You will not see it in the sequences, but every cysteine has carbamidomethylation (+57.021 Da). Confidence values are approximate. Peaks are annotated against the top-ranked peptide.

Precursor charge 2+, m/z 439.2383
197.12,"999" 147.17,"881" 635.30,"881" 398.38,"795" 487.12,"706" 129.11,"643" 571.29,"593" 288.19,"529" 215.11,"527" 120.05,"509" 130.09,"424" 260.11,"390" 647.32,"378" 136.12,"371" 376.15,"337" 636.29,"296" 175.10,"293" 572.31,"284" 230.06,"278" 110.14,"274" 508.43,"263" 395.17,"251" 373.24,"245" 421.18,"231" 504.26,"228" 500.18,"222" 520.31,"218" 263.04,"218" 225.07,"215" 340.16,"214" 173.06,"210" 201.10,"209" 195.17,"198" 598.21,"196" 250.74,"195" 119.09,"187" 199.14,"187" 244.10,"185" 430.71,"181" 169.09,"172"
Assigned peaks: 147.17 = y1 +K, 260.11 = y2 +L, 373.24 = y3 +L, 520.31 = y4 +M(ox), 635.30 = y5 +D, 129.11 = y1-H2O, 225.07 = b2-H2O, 340.16 = b3-H2O, 487.12 = b4-H2O, 215.11 = a2, 636.29 = y5 M+1
Peptide call: EIDM(ox)LLK, probability 99%
Modifications: oxidation on M4; Formula: C38H68N8O13S; Monoisotopic mass: 876.4627 Da; Explained intensity: 36%; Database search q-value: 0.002; Source protein: Programmed cell death protein 4 (Pdcd4, Q61823); Protein positions: 330-336; Neutral mass: 876.462 Da

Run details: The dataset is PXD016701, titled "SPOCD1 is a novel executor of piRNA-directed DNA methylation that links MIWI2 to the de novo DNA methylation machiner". The biological material was derived from Mus musculus. Experimental condition: material: foetal testis; time: embryonic day 16.5; genotype: Spocd1 HA-tagged (Spocd1HA/+); treatment: benzonase; extract: anti-HA immunoprecipitation. Digestion enzyme: trypsin. The measurements used Orbitrap Fusion Lumos as the mass spectrometer and HCD for fragmentation. MS2 resolution: low (0.5 m/z tolerance).